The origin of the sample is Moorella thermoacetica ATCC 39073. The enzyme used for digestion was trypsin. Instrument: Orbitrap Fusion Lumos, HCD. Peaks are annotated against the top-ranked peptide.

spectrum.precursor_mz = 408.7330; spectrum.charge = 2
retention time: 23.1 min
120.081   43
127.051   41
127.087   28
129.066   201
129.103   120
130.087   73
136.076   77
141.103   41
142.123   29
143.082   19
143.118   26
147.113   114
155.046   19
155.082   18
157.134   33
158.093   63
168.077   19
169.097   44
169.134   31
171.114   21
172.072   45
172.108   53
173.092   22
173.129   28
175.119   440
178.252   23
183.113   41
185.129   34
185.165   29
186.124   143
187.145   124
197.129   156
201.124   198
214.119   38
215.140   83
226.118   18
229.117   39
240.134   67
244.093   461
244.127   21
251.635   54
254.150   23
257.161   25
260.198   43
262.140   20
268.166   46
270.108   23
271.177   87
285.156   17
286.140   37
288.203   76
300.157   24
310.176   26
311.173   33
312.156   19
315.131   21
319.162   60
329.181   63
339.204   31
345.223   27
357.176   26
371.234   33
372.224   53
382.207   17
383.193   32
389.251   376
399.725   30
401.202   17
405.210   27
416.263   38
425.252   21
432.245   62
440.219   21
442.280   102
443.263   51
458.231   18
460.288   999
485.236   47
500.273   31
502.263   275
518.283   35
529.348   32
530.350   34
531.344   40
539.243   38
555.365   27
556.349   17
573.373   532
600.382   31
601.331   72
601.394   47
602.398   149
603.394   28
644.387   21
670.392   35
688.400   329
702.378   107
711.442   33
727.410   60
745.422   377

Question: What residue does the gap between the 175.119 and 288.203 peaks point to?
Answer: Subtraction gives 113.084, which matches the residue mass of leucine or isoleucine (L/I) (113.084).

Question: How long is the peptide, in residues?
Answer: Residues: 8.

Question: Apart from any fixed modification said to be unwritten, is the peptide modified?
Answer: No.

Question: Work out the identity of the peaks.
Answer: {"y1": 175.119, "y2": 288.203, "y3": 389.251, "y4": 460.288, "y5": 573.373, "y6": 688.400, "y7": 745.422, "b2": 129.066, "b3": 244.093, "b4": 357.176, "y1-NH3": 158.093, "y2-NH3": 271.177, "y3-NH3": 372.224, "y4-H2O": 442.280, "y4-NH3": 443.263, "y5-H2O": 555.365, "y5-NH3": 556.349, "y6-H2O": 670.392, "y7-H2O": 727.410, "a4": 329.181, "precursor-H2O++": 399.725, "internal-AT-H2O": 155.082, "internal-LA-CO": 157.134, "internal-AT": 173.092, "internal-LA": 185.129, "internal-TI-CO": 187.145, "internal-TI-H2O": 197.129, "internal-DL-CO": 201.124, "internal-TI": 215.140, "internal-DL": 229.117, "internal-GDL": 286.140, "internal-DLA": 300.157, "internal-DLAT": 401.202}

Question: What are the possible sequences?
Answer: AGDLATIR
Posterior probability: 99%

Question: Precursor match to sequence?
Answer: The deviation from the calculated m/z of 408.7323 is +1.6 ppm.

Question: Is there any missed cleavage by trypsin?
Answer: None were missed.

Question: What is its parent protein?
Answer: Prephenate dehydratase (pheA, Q2RIU2), residues 94 to 101 (other genes whose proteins hold it: 1).

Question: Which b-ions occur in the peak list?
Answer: b2, b3 and b4.